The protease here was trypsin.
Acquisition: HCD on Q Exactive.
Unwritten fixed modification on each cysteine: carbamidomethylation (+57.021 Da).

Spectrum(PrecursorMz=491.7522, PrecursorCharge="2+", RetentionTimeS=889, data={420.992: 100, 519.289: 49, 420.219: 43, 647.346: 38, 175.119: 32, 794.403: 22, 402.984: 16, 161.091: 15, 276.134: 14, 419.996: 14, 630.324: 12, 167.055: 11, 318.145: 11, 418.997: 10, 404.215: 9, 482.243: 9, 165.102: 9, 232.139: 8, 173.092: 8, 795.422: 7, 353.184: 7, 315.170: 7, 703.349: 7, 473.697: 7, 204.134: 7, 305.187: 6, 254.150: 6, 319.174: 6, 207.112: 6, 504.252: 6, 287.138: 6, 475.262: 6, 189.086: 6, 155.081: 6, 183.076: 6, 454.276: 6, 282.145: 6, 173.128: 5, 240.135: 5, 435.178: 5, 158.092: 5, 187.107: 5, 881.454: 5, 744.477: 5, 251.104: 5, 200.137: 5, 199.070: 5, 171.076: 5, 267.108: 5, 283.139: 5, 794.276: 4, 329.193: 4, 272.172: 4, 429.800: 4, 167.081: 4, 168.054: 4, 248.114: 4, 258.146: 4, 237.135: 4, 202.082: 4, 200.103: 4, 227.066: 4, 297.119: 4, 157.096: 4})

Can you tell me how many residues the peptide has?
Residues: 9.

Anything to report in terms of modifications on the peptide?
None.

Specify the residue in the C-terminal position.
Arginine (R)

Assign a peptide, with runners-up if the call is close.
TSFQVTSGR
ID confidence: very high
Runners-up: none

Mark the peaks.
519.289 → y5
420.219 → y4
647.346 → y6
175.119 → y1
794.403 → y7
161.091 → a2
630.324 → y6-NH3
318.145 → b3-H2O
232.139 → y2
315.170 → y6-H2O++
319.174 → y3
189.086 → b2
158.092 → y1-NH3
881.454 → y8
171.076 → b2-H2O

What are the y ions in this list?
y1, y2, y3, y4, y5, y6, y7 and y8.

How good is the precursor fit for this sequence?
Calc. m/z 491.7513, error +1.9 ppm.